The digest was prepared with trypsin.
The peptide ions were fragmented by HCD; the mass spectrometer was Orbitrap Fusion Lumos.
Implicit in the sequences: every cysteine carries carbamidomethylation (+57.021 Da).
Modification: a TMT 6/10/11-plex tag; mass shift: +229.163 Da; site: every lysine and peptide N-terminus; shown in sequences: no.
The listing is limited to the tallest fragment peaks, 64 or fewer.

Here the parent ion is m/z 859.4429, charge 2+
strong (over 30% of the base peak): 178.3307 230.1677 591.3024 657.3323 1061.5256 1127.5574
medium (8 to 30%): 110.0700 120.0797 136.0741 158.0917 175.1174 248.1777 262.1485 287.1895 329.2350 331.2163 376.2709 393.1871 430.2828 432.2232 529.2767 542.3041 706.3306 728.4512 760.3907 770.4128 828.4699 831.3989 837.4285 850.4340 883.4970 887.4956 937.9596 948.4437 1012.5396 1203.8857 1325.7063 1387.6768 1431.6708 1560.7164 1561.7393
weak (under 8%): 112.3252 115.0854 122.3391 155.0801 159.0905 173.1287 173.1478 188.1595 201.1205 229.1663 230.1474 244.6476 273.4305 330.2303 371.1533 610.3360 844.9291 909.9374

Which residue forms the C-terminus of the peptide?
R = arginine.

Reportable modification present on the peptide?
Negative.

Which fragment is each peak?
y1+ = 175.1174, y2+ = 262.1485, y5+ = 591.3024, y6+ = 706.3306, y8+ = 948.4437, y9+ = 1061.5256, y13+ = 1431.6708, b1+ = 287.1895, b4+ = 542.3041, b5+ = 657.3323, b6+ = 770.4128, b7+ = 883.4970, b8+ = 1012.5396, b9+ = 1127.5574, y1-NH3+ = 158.0917, precursor-H2O++ = 850.4340, int(PSAD) = 371.1533, cleaved tag = 230.1677

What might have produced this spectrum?
1) GPSADLLEDLSESR, probability 0.99

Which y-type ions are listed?
y1, y2, y5, y6, y8, y9 and y13.